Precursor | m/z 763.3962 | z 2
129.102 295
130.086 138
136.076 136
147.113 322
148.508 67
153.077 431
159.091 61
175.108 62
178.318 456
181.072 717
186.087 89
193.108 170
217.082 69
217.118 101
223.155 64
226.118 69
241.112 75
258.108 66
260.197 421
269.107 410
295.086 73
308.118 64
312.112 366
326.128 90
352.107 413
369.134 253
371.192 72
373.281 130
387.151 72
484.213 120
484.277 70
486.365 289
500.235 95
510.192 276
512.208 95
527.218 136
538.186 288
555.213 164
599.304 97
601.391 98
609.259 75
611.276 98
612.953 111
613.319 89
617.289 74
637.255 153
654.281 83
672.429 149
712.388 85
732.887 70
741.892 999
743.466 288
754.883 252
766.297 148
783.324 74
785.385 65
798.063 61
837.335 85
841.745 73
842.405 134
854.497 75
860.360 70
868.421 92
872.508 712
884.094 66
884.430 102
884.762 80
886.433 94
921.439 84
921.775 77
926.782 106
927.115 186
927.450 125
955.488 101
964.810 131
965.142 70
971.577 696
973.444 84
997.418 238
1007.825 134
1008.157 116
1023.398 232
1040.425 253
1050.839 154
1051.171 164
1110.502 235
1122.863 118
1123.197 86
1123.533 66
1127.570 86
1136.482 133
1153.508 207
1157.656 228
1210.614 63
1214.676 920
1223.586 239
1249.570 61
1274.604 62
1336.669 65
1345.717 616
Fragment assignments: y1-H2O 129.10, y1-NH3 130.09, y1 147.11, a1 153.08, imm W 159.09, b1 181.07, AAD internal 258.11, y2 260.20, b2 312.11, b3 369.13, VEAA internal 371.19, y3 373.28, EAAD internal 387.15, y4 486.37, a4 527.22, b4 555.21, y5 601.39, b5 654.28, y6 672.43, y7 743.47, p-NH3^2 754.88, b6 783.32, y8-H2O 854.50, y8 872.51, y9 971.58, b9 1040.43, b10 1153.51, y10 1157.66, y11 1214.68, y12 1345.72
Leading candidate: (carb)-HMGWVEAADLIIK
ID confidence: 0.90
Calculated monoisotopic mass: 1524.7759 Da; Share of listed intensity explained: 47%; Bonds covered: 12 of 12; Precursor neutral mass: 1524.778 Da; Residues the ladder does not order: none

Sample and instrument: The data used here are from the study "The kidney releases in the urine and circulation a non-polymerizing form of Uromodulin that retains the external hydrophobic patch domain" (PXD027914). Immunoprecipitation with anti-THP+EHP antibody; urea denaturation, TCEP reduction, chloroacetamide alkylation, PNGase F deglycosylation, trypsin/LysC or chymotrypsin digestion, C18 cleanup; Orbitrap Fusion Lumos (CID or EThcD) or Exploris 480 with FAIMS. Recorded for this sample: organism: Homo sapiens; method: Orbitrap Fusion Lumos, trypsin digest, EThcD. The protease used was trypsin. MS2 fragmentation method: HCD.